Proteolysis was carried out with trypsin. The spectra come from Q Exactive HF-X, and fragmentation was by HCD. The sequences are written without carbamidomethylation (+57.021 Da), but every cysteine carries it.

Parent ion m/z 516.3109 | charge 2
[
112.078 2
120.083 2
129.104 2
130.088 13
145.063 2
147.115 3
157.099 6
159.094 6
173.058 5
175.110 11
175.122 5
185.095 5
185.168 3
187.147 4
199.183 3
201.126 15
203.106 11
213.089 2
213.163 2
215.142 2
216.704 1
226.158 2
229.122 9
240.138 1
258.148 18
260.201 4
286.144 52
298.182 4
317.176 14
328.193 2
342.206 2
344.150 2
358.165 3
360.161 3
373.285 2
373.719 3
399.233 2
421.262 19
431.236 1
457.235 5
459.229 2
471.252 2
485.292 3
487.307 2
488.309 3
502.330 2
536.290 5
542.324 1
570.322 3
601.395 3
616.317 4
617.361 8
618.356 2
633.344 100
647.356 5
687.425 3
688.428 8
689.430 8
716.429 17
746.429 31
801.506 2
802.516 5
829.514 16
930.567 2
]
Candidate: TTIVDELLK
ID confidence: highly likely
Other candidates: TTLVDELLK - less likely
The sequence fits with Ile and with Leu.
Elemental formula: C46H82N10O16; Monoisotopic mass: 1030.5910 Da; Precursor error: +15.7 ppm; Share of listed intensity explained: 24%; Bonds covered: 8 of 8; Neutral mass: 1030.607 Da; Residues the ladder does not order: none
Fragment annotation (top candidate): 147.115 y1, 260.201 y2, 373.285 y3, 502.330 y4, 617.361 y5, 716.429 y6, 829.514 y7, 930.567 y8, 203.106 b2, 129.104 y1-H2O, 130.088 y1-NH3, 185.095 b2-H2O, 298.182 b3-H2O, 175.110 a2, 328.193 internal IVD, 344.150 internal VDE, 358.165 internal DEL, 457.235 internal IVDE, 471.252 internal DELL
Probable co-eluting peptide: DLLSLAIQR (2+), giving 175.122 y1, 229.122 b2, 342.206 b3, 487.307 y4, 542.324 b5, 687.425 y6